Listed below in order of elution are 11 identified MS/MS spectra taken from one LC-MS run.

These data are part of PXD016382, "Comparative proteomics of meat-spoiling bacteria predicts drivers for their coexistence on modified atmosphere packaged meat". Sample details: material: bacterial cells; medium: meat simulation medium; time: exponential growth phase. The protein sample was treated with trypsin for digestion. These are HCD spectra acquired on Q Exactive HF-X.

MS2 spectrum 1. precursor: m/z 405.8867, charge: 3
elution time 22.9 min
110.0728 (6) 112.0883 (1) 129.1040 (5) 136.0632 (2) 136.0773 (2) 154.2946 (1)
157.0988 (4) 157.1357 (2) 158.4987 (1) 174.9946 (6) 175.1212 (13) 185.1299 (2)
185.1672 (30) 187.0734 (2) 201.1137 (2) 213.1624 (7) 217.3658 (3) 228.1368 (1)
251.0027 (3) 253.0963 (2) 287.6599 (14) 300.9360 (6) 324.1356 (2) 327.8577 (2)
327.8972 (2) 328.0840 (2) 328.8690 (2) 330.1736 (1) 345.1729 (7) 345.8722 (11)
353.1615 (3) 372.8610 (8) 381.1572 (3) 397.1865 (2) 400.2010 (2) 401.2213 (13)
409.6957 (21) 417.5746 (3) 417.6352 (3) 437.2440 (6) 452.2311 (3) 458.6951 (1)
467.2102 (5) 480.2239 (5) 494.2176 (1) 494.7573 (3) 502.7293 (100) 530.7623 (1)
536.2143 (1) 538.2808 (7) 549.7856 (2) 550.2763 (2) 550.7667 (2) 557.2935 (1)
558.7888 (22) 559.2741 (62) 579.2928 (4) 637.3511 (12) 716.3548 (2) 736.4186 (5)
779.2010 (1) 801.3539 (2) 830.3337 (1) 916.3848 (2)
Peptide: VGADHVVHPER 0.99
PTMs: none
Molecular formula: C52H82N18O16
Monoisotopic mass: 1214.6156 Da
Matched intensity: 29%
Taxon: Carnobacterium maltaromaticum
Measured neutral mass: 1214.638 Da
Matched peaks: 558.79: y10²⁺, 401.22: y3, 175.12: y1, 637.35: y5, 372.86: y10³⁺, 538.28: y4, 110.07: imm H, 437.24: y7²⁺, 736.42: y6, 480.22: b5, 129.10: a2, 157.10: b2, 579.29: b6, 381.16: int(GADH), 452.23: a5, 494.76: y8²⁺, 201.11: y3²⁺, 549.79: y10-H2O²⁺, 550.28: y10-NH3²⁺, 324.14: int(ADH), 228.14: b3, 112.09: imm R-NH3, 330.17: y8³⁺

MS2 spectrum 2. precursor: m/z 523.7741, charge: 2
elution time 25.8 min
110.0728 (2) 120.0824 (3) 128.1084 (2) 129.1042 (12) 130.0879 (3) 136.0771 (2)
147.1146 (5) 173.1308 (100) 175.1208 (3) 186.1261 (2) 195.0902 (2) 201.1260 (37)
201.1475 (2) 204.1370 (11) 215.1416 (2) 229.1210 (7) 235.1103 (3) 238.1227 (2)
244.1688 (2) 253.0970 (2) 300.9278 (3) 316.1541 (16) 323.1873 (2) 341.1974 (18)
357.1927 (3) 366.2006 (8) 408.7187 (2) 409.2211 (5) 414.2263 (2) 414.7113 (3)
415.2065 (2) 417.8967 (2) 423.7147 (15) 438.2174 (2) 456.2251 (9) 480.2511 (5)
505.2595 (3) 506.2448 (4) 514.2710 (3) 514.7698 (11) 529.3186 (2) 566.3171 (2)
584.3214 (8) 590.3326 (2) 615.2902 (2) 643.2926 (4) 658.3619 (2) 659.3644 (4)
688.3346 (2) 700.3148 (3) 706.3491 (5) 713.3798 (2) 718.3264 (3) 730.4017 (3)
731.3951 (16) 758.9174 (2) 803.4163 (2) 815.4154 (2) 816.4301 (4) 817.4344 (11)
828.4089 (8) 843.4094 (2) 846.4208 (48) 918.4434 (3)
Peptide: SIDFKDHGK 0.99
PTMs: none
Molecular formula: C46H71N13O15
Monoisotopic mass: 1045.5193 Da
Matched intensity: 80%
Taxon: Carnobacterium maltaromaticum
Measured neutral mass: 1045.534 Da
Matched peaks: 173.13: a2, 846.42: y7, 201.13: b2, 341.20: y3, 731.40: y6, 316.15: b3, 423.71: y7²⁺, 129.10: y1-H2O, 204.14: y2, 514.77: precursor-H2O²⁺, 456.23: y4, 584.32: y5, 366.20: y6²⁺, 828.41: y7-H2O, 229.12: int(ID), 706.35: b6, 147.11: y1, 120.08: imm F, 130.09: y1-NH3, 414.71: y7-H2O²⁺, 357.19: y6-H2O²⁺, 566.32: y5-H2O, 713.38: y6-H2O, 253.10: int(DH), 438.22: y4-H2O, 186.13: y2-H2O, 195.09: int(HG), 323.19: y3-H2O, 843.41: b7, 688.33: b6-H2O, 110.07: imm H, 815.42: a7

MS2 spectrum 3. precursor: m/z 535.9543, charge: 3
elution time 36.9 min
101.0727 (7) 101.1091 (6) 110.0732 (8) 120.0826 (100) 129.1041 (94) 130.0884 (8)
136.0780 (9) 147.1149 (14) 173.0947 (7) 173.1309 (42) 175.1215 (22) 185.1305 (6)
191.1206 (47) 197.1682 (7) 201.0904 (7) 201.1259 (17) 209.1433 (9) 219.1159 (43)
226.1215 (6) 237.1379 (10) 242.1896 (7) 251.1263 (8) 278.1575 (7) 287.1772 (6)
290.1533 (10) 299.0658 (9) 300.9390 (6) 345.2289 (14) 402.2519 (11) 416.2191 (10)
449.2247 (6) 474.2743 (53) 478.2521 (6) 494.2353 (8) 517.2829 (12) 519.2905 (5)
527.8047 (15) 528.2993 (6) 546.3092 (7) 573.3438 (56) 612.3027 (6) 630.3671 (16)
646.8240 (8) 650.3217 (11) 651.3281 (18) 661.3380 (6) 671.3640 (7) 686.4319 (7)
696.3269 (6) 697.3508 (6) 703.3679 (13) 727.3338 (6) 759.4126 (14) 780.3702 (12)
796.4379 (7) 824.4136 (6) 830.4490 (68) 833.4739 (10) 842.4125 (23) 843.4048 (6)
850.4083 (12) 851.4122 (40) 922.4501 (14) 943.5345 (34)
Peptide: TVLSQGM[+15.9949]VLDGEGRK 0.90
PTMs: oxidation on M7
Molecular formula: C66H116N20O24S
Monoisotopic mass: 1604.8192 Da
Matched intensity: 22%
Measured neutral mass: 1604.841 Da
Matched peaks: 129.10: y1-H2O, 173.13: a2, 201.13: b2, 147.11: y1, 703.37: y13²⁺, 646.82: y12²⁺, 130.09: y1-NH3, 671.36: y13-CH4SO²⁺, 101.07: imm Q, 546.31: y5, 101.11: imm K, 528.30: y5-H2O, 661.34: y6

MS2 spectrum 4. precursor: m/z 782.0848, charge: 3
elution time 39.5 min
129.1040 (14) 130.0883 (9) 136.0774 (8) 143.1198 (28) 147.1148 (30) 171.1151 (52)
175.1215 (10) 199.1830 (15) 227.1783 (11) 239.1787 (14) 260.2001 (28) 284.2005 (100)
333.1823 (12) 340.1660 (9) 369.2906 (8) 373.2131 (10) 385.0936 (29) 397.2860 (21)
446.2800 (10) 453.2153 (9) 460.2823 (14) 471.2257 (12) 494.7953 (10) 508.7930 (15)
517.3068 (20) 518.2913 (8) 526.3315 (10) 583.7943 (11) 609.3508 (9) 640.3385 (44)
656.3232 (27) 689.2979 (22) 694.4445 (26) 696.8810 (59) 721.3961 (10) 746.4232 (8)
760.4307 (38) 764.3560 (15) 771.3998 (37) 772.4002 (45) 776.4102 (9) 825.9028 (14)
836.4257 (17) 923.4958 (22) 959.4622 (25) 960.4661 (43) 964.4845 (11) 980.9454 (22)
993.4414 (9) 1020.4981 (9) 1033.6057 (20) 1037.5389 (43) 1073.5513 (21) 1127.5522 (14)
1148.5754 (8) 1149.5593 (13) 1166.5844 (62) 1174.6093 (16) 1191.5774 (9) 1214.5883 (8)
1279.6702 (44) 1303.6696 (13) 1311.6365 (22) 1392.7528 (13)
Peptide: RAGKPLAPGANPSYQDGAFLGEK 0.90
PTMs: none
Molecular formula: C104H162N30O32
Monoisotopic mass: 2343.1971 Da
Matched intensity: 24%
Measured neutral mass: 2343.233 Da
Matched peaks: 147.11: y1, 656.32: y12²⁺, 694.44: b7, 1311.64: y12, 1033.61: b11, 517.31: b11²⁺, 836.43: y8, 508.79: b11-NH3²⁺, 129.10: y1-H2O, 825.90: y16²⁺, 1127.55: y10, 460.28: b10²⁺, 333.18: y3, 964.48: y9, 721.40: y7, 609.35: b13²⁺, 130.09: y1-NH3, 340.17: int(PGAN), 776.41: precursor-NH3³⁺, 136.08: imm Y, 1214.59: y11
Likely also present: AVIIENYGGKEELK (2+), giving 171.12: b2, 260.20: y2, 284.20: b3, 397.29: b4, 518.29: y4, 526.33: b5, 760.43: y7, 923.50: y8, 1037.54: y9, 1166.58: y10, 1279.67: y11, 1303.67: b12, 1392.75: y12

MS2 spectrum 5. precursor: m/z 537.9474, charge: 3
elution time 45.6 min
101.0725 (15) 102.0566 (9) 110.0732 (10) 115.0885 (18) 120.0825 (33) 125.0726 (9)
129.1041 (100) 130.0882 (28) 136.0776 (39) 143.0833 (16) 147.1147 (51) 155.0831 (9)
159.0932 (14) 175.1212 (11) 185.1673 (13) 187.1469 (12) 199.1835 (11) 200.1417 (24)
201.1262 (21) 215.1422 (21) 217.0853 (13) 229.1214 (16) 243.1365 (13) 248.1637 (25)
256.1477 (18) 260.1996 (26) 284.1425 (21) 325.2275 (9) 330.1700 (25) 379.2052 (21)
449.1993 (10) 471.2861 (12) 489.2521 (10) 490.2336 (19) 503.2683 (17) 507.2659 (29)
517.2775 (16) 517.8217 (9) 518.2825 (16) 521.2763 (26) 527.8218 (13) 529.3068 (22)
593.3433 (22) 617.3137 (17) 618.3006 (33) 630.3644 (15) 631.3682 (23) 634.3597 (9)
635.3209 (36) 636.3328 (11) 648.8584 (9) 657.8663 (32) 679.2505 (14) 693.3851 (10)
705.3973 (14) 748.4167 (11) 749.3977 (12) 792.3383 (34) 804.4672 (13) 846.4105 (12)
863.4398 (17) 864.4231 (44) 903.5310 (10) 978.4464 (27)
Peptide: AKGYTLDDLQQMTK 0.99
PTMs: none
Molecular formula: C69H114N18O24S
Monoisotopic mass: 1610.7974 Da
Matched intensity: 53%
Measured neutral mass: 1610.820 Da
Matched peaks: 129.10: y1-H2O, 147.11: y1, 864.42: b8, 136.08: imm Y, 635.32: y5, 120.08: b3-H2O²⁺, 618.30: y5-NH3, 507.27: y4, 130.09: y1-NH3, 978.45: y8, 521.28: b5, 330.17: int(TLD), 248.16: y2, 200.14: b2, 379.21: y3, 490.23: y4-NH3, 503.27: b5-H2O, 617.31: b11²⁺, 863.44: y7, 101.07: imm Q, 749.40: b7, 846.41: b8-H2O, 748.42: y6, 489.25: b9²⁺, 634.36: b6

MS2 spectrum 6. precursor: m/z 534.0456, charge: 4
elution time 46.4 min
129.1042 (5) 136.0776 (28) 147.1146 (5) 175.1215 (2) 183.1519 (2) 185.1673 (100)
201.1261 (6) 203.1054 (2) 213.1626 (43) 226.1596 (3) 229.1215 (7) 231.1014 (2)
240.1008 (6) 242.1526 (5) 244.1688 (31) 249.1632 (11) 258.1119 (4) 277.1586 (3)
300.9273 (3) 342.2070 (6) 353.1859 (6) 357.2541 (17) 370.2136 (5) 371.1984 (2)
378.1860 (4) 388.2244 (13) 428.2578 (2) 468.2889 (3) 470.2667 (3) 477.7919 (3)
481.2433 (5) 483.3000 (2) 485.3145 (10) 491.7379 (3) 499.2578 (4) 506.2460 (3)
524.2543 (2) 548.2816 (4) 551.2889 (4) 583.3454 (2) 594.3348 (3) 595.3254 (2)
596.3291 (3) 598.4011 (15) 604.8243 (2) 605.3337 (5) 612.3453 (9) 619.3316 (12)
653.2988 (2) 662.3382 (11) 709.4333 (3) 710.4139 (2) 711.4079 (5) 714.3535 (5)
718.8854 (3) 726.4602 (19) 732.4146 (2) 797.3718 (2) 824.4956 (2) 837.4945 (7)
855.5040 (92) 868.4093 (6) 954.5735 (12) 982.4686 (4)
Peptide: TEKKPFYITTPIYYPSGK 0.90
PTMs: none
Molecular formula: C103H153N21O28
Monoisotopic mass: 2132.1194 Da
Matched intensity: 14%
Measured neutral mass: 2132.153 Da
Matched peaks: 136.08: imm Y, 388.22: y4, 714.35: y6, 605.33: b10²⁺, 147.11: y1, 129.10: y1-H2O, 370.21: y4-H2O, 551.29: y5, 470.27: b4-NH3, 596.33: b10-H2O²⁺, 371.20: y4-NH3, 203.11: a2, 231.10: b2, 710.41: b12²⁺
Likely also present: LVEQLQLPK (2+), giving 213.16: b2, 244.17: y2, 342.21: b3, 357.25: y3, 485.31: y4, 598.40: y5, 711.41: b6, 726.46: y6, 824.50: b7, 855.50: y7, 954.57: y8

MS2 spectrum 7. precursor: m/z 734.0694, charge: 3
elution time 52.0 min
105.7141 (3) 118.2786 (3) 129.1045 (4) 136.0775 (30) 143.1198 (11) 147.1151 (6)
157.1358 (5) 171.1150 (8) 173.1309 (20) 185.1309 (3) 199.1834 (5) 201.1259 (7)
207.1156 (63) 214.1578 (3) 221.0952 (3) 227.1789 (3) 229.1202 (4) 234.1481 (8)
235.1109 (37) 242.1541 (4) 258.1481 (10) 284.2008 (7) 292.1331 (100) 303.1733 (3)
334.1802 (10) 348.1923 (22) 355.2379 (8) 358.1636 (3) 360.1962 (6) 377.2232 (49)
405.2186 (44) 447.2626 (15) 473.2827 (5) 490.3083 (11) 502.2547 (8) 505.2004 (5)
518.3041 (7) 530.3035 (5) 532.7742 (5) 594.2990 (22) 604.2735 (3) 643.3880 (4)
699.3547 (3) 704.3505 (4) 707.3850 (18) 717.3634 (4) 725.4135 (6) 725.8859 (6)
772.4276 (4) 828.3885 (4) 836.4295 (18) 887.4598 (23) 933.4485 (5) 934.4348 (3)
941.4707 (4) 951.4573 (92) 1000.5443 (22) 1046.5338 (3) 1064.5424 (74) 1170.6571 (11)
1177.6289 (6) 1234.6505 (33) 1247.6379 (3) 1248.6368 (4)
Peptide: SLGLLNNQIEETYSGHVVVK 0.90
PTMs: none
Molecular formula: C97H158N26O32
Monoisotopic mass: 2199.1535 Da
Matched intensity: 11%
Taxon: Carnobacterium maltaromaticum
Measured neutral mass: 2199.186 Da
Matched peaks: 136.08: imm Y, 1000.54: y18²⁺, 173.13: y3²⁺, 258.15: b3, 201.13: b2, 147.12: y1, 129.10: y1-H2O, 1248.64: y11 13C, 1247.64: y11
Likely also present: AYGLIDEIM[+15.9949]VNSK (2+), giving 234.15: y2, 235.11: b2, 292.13: b3, 348.19: y3, 405.22: b4, 447.26: y4, 518.30: b5, 594.30: y5, 707.39: y6, 836.43: y7, 951.46: y8, 1064.54: y9, 1177.63: y10, 1234.65: y11

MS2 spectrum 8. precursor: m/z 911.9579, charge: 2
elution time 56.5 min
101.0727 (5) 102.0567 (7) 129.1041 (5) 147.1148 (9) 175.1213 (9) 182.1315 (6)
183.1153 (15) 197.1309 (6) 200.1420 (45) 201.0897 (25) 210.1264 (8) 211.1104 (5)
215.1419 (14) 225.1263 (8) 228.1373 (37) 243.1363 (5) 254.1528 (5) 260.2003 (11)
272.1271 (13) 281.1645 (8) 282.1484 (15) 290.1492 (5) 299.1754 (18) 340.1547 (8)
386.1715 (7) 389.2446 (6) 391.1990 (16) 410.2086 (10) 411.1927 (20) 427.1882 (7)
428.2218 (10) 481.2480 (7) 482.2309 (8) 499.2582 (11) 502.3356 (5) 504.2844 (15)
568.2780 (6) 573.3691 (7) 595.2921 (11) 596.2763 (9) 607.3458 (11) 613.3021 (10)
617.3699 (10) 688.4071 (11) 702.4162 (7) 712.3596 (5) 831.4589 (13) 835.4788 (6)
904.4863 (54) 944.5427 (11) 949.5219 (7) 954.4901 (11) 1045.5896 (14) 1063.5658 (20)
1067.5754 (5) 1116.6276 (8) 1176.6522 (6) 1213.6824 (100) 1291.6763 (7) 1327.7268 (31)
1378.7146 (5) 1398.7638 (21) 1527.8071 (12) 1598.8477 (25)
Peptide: ELDSSDINNFALLTDR 0.99
PTMs: none
Molecular formula: C77H123N21O30
Monoisotopic mass: 1821.8745 Da
Matched intensity: 19%
Taxon: Carnobacterium maltaromaticum
Measured neutral mass: 1821.901 Da
Matched peaks: 1063.57: y9, 391.20: y3, 504.28: y4, 215.14: a2, 688.41: y6, 617.37: y5, 175.12: y1, 225.13: b2-H2O, 340.15: b3-H2O, 427.19: b4-H2O, 949.52: y8, 102.06: a1, 1291.68: y11, 1176.65: y10, 835.48: y7, 243.14: b2, 1378.71: y12, 290.15: y2

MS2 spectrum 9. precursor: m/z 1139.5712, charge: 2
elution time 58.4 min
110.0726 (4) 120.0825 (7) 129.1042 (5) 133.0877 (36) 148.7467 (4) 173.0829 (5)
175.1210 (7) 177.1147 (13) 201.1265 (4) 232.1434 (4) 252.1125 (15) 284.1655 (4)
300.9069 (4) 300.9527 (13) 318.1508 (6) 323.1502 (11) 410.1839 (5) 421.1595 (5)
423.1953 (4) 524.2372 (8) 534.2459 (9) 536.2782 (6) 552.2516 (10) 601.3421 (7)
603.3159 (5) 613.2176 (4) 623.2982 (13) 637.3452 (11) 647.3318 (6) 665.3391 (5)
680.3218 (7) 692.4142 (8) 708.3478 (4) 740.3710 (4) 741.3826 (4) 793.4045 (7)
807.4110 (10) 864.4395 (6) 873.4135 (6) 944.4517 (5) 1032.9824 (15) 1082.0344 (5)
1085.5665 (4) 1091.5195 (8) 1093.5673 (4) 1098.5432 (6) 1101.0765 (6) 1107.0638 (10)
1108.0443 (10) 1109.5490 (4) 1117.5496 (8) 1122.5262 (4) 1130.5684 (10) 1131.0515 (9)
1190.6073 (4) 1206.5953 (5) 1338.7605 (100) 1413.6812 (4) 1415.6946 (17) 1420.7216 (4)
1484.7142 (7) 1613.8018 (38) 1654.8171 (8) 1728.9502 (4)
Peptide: LSFM[+15.9949]GLPTPNIFAGGENFHGR 0.90
PTMs: oxidation on M4
Molecular formula: C103H152N28O29S
Monoisotopic mass: 2277.1001 Da
Matched intensity: 32%
Measured neutral mass: 2277.128 Da
Matched peaks: 1613.80: y15, 1415.69: y13, 637.35: a6, 807.41: y15²⁺, 552.25: b5, 1130.57: precursor-H2O²⁺, 1131.05: precursor-NH3²⁺, 534.25: b5-H2O, 1091.52: y10, 601.34: b6-CH4SO, 120.08: imm F, 175.12: y1, 647.33: b6-H2O, 873.41: y8, 318.15: int(M[+15.9949]GL), 665.34: b6, 944.45: y9, 201.13: b2, 110.07: imm H, 708.35: y13²⁺, 232.14: y2

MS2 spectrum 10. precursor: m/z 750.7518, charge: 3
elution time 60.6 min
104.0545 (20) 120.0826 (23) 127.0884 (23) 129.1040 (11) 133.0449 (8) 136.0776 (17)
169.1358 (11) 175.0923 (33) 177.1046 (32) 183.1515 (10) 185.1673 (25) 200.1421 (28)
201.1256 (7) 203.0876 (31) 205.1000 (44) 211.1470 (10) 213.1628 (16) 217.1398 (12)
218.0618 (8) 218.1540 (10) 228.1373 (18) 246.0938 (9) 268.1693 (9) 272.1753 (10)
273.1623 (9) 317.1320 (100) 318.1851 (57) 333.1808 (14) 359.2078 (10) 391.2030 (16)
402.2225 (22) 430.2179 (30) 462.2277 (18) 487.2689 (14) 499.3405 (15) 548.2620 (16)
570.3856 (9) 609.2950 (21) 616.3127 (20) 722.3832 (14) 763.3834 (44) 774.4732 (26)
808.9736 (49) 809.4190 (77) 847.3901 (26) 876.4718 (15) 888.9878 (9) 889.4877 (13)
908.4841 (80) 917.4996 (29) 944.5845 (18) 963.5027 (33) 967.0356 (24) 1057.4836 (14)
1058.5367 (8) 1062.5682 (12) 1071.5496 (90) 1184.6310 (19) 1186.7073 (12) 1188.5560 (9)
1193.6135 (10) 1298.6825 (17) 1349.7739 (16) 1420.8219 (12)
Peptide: GFIVGC[+57.0215]PVAYELGIGFAPVRK 0.99
PTMs: carbamidomethylation on C6
Molecular formula: C106H164N26O26S
Monoisotopic mass: 2249.2031 Da
Matched intensity: 39%
Taxon: Carnobacterium maltaromaticum
Measured neutral mass: 2249.234 Da
Matched peaks: 317.13: int(VGC[+57.0215]), 318.19: b3, 808.97: y15²⁺, 205.10: b2, 177.10: a2, 430.22: int(IVGC[+57.0215]), 917.50: y17²⁺, 774.47: y7, 967.04: y18²⁺, 120.08: imm F, 944.58: y9, 228.14: int(GIG), 136.08: imm Y, 1349.77: y12, 499.34: y4, 889.49: y16²⁺ 13C, 1420.82: y13, 1186.71: y11, 129.10: y1-H2O, 888.99: y16²⁺, 268.17: int(PVA), 570.39: y5, 133.04: imm C(cam)

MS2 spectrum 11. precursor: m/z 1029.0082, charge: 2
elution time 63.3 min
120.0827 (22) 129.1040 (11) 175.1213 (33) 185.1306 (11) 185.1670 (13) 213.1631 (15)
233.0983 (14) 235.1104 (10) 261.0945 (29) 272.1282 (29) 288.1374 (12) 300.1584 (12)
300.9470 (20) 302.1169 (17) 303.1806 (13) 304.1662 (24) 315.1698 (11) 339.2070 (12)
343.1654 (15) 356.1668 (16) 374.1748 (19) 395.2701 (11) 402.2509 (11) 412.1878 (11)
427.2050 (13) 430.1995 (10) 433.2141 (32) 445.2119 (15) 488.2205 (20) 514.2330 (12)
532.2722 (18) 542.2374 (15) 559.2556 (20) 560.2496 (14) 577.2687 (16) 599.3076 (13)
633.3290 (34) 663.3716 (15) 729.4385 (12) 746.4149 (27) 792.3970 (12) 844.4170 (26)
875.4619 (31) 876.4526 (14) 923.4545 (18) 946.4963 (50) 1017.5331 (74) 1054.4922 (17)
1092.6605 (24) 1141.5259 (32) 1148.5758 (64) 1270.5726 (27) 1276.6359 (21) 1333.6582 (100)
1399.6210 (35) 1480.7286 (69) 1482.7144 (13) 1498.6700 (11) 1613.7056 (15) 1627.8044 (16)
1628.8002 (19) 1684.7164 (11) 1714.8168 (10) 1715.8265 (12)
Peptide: VGDASFFGQMAAELTVEER 0.90
PTMs: none
Molecular formula: C89H137N23O31S
Monoisotopic mass: 2055.9572 Da
Matched intensity: 54%
Taxon: Carnobacterium maltaromaticum
Measured neutral mass: 2056.002 Da
Matched peaks: 1333.66: y12, 1017.53: y9, 1480.73: y13, 1148.58: y10, 946.50: y8, 633.33: y5, 175.12: y1, 433.21: y3, 875.46: y7, 272.13: b3, 746.41: y6, 304.17: y2, 120.08: imm F, 1276.64: y11, 559.26: b6-H2O, 1628.80: y14 13C, 577.27: b6, 1627.80: y14, 343.17: b4, 412.19: b5-H2O, 315.17: a4, 129.10: a2, 430.20: b5, 235.11: int(SF)